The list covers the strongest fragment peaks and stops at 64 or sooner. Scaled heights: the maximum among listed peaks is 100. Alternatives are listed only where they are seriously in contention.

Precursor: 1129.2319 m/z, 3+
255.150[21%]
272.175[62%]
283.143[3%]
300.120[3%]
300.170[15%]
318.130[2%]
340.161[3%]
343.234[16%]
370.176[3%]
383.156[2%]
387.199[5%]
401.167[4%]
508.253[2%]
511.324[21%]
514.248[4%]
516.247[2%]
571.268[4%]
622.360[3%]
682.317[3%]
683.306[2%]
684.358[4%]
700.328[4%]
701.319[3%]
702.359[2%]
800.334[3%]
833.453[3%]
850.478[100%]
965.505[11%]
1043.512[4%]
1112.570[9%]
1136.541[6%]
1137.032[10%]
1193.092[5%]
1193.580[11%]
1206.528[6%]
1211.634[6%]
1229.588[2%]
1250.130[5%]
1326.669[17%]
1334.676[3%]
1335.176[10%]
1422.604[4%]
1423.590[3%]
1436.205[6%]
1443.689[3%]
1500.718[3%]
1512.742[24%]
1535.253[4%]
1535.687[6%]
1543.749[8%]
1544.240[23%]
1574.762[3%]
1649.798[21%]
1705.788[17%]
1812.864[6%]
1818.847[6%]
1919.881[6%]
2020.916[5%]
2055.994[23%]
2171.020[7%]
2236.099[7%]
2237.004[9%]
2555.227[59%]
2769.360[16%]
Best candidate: WISETTLGLITDGSVYHWDVFDPNQPAPVK
Confidence: almost certain
Mods: none
Backbone bonds with an ion: 20 of 29
From protein: Clathrin heavy chain (SMACR_05963, A0A8S8ZQY1)
Taxon: Sordaria macrospora
Stretches of unproven order: W1-I2, G8-L9, G13-V15, P23-Q25, P26-A27, P28-K30
Fragment assignments: y8 850.478 | a2 272.175 | y23 2555.227 | y13 1512.742 | y28^2 isotope 1544.240 | y18 2055.994 | y5 511.324 | y14 1649.798 | y12 1326.669 | y3 343.234 | y25 2769.360 | b2 300.170 | y9 965.505 | y24^2 isotope 1335.176 | y10 1112.570 | y28^2 1543.749 | y19 2171.020 | y20^2 1136.541 | y11 1211.634 | y15 1812.864 | b3 387.199 | y21^2 1193.092 | b6-H2O 700.328 | y28-NH3^2 1535.253 | y24^2 1334.676 | internal-PNQ 340.161 | y8-NH3 833.453 | y6-NH3 622.360 | internal-SET-H2O 300.120 | internal-PNQPA 508.253 | internal-SET 318.130 | b4 516.247

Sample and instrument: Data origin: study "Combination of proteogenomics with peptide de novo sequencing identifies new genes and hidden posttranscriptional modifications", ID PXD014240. organism=Sordaria macrospora. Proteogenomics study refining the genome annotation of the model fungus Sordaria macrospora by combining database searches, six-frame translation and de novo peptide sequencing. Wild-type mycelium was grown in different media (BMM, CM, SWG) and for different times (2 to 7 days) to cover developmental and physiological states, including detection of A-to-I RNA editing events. Sample details: strain: R19027 (wild type); genotype: wild type; genome: PRJNA391581; material: mycelium; time: 7 days; medium: BMM liquid medium; method: trypsin digestion, pH 8. The peptides come from proteins digested with trypsin.